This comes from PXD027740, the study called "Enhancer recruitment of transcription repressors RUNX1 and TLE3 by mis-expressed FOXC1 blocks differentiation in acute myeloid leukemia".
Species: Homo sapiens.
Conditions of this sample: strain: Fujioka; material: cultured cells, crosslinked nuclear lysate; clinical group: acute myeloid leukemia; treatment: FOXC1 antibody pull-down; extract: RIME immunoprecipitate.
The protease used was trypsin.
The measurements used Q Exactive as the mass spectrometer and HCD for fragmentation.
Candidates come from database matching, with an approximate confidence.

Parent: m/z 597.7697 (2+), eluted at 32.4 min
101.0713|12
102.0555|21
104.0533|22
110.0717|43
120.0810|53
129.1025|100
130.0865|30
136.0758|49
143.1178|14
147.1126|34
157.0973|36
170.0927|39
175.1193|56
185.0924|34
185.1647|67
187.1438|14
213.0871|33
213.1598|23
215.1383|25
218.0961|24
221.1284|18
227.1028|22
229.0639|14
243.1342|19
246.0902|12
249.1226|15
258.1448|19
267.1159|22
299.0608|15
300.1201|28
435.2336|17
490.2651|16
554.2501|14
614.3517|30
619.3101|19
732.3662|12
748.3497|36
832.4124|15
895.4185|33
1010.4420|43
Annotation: y1 175.1193, y4 490.2651, y5 619.3101, y6 748.3497, y7 895.4185, y8 1010.4420, y9(2+) 554.2501, b2 185.0924, b3 300.1201, a2 157.0973, E immonium 102.0555, F immonium 120.0810
Plausible peptides: {"SPDFEEVTDR": "confident, 99%"}
Mods: none; Mass error: +4.0 ppm; Backbone bonds with an ion: 7 of 9; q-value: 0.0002; Source protein: Interferon regulatory factor 8 (IRF8, Q02556); Species: Homo sapiens; Residues whose order the peaks leave open: V7-D9